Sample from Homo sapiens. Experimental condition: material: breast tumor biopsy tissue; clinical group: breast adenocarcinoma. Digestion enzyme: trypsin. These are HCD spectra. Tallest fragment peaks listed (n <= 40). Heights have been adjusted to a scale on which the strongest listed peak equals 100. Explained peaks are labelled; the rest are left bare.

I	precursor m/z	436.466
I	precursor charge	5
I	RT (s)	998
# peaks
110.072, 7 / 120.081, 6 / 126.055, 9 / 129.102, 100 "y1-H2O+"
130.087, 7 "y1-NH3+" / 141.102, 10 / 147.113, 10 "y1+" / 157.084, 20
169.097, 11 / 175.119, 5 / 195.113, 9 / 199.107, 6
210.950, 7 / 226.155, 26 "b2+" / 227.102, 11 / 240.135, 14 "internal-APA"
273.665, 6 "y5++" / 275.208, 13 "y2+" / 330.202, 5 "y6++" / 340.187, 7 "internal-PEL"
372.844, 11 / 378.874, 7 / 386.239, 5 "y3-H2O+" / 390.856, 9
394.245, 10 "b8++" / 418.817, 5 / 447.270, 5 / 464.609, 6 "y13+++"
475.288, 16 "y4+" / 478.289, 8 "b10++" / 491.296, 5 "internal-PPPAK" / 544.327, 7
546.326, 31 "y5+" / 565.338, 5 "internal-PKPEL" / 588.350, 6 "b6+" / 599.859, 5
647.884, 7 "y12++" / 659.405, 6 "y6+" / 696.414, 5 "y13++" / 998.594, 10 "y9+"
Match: KPPPPAKAPAPKPELIAAEKK (99%)
Bonds covered: 11 of 20; Protein: CD2-associated protein (CD2AP, Q9Y5K6); Protein's organism: Homo sapiens; Neutral mass: 2177.294 Da; Residues the ladder does not order: K1-P2, P3-A6, K7-A8, P11-K12, P13-L15, A18-E19